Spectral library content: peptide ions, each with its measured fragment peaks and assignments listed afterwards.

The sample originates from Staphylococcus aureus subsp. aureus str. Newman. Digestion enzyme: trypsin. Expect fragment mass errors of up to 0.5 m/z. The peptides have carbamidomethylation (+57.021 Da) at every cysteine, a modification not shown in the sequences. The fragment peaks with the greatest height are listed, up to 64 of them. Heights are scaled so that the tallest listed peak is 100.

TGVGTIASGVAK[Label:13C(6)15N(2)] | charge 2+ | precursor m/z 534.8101
185.2|3.7
213.1|5.3
215.1|3.2
217.2|1.1
226.2|2.8 <y2>
229.1|1.8
244.2|2.6
258.2|4.1 <b3>
287.4|1.7
315.1|1.7
342.3|1.4
344.2|2.8
368.8|1.6
382.3|2.5 <y4>
398.3|4.1 <b5-H2O>
416.3|2.5 <b5>
420.7|25.3
433.3|3.2
446.7|12.0
455.8|6.7
457.4|2.7
469.3|5.4 <y5>
511.4|11.5 <b6-H2O>
516.7|11.3
517.4|10.9
523.1|4.7
525.8|68.4 <parent-H2O++>
540.4|4.9 <y6>
556.7|5.4
582.4|2.8 <b7-H2O>
583.6|1.9
612.4|9.0
630.6|14.0
631.5|2.0
653.5|11.1 <y7>
686.1|7.6
687.2|2.7
695.1|100.0
695.9|12.7
724.6|2.0
725.5|5.9
751.6|6.0
752.5|1.7
753.9|1.1
754.6|7.1 <y8>
793.6|3.7 <y9-H2O>
810.7|3.9
811.6|30.5 <y9>
825.7|2.3 <b10-H2O>
840.6|8.0
843.6|2.8 <b10>
853.6|1.8
854.6|8.4
855.6|1.7
910.7|3.0 <y10>
914.7|1.3
969.5|1.5
Estimated confidence: high, 99%